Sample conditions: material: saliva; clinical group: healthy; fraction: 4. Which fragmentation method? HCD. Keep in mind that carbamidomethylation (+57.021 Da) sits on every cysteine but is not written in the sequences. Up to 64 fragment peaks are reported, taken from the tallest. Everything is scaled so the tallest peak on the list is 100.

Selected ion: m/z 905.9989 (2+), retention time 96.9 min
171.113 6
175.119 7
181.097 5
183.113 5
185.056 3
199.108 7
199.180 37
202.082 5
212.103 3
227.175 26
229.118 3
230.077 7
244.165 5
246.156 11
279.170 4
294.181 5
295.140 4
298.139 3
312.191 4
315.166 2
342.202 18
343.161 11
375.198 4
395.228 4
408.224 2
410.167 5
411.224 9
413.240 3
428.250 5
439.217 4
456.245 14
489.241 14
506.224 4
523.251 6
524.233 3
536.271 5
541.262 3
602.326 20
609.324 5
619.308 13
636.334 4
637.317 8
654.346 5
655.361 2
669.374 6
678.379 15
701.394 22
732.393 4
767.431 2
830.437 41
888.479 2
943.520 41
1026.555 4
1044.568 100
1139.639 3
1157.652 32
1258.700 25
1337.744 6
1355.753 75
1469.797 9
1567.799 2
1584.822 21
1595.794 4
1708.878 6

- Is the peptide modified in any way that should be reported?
  None.

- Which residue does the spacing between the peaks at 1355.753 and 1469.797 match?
  Gap of 114.044 observed, consistent with residue mass 114.043 for asparagine (N).

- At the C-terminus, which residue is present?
  Arginine, symbol R.

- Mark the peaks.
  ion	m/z
y1 +R	175.119
y2 +A	246.156
y3 +E	375.198
y4 +N	489.241
y5 +L	602.326
y6 +V	701.394
y7 +E	830.437
y8 +L	943.520
y9 +T	1044.568
y10 +L	1157.652
y11 +T	1258.700
y12 +P	1355.753
y12 2+	678.379
y13 +N	1469.797
y14 +D	1584.822
b2 +IL	227.175
b3 +D	342.202
b4 +N	456.245
b6 +PT	654.346
b7 +L	767.431
y9-H2O	1026.555
y10-H2O	1139.639
y12-H2O	1337.744
y12-H2O 2+	669.374
y14-NH3	1567.799
b4-NH3	439.217
b5-NH3	536.271
b6-H2O	636.334
b6-NH3	637.317
a2	199.180
a4	428.250
int. PT-CO	171.113
int. PT-H2O	181.097
int. PT	199.108
int. DN-CO	202.082
int. NP	212.103
int. LD	229.118
int. DN	230.077
int. PTL-H2O	294.181
int. PTL	312.191
int. LDN	343.161
int. PTLT	413.240
int. PTLTLE	655.361

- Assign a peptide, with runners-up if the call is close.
  ILDNPTLTLEVLNEAR
Match confidence: 0.99
Other contenders: -

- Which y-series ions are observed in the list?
  y1, y2, y3, y4, y5, y6, y7, y8, y9, y10, y11, y12, y13 and y14.

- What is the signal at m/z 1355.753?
  At m/z 1355.753: y12, corresponding to the last 12 residues (PTLTLEVLNEAR), charge 1+.